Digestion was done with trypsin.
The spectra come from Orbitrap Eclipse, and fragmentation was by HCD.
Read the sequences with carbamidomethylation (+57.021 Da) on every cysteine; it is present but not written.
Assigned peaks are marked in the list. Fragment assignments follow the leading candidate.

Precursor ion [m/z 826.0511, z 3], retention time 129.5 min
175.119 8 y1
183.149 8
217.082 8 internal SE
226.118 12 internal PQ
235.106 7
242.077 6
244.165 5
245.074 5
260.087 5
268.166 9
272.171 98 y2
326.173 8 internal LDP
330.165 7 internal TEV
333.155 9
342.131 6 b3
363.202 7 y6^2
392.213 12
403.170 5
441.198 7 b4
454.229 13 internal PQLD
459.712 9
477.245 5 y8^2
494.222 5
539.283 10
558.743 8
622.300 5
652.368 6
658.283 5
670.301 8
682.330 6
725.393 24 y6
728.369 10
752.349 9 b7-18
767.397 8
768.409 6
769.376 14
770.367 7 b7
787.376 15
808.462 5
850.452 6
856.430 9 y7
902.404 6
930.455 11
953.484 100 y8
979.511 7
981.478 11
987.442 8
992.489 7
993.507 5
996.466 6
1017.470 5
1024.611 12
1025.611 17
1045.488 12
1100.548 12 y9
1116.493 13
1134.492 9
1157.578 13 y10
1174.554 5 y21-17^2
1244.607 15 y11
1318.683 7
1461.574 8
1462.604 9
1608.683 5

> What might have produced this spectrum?
  (pyro)-QTEVETVM(ox)SEVSGFPMPQLDPR | high

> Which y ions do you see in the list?
y1, y2, y6, y7, y8, y9, y10 and y11.

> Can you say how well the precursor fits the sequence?
That is an error of +0.7 ppm, since the calculated m/z is 826.0505.

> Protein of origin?
Krueppel-like factor 10 (I79_016597, G3HZT3), residues 17 to 38; the same sequence is also encoded elsewhere (other genes: 2).

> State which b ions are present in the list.
b3, b4 and b7.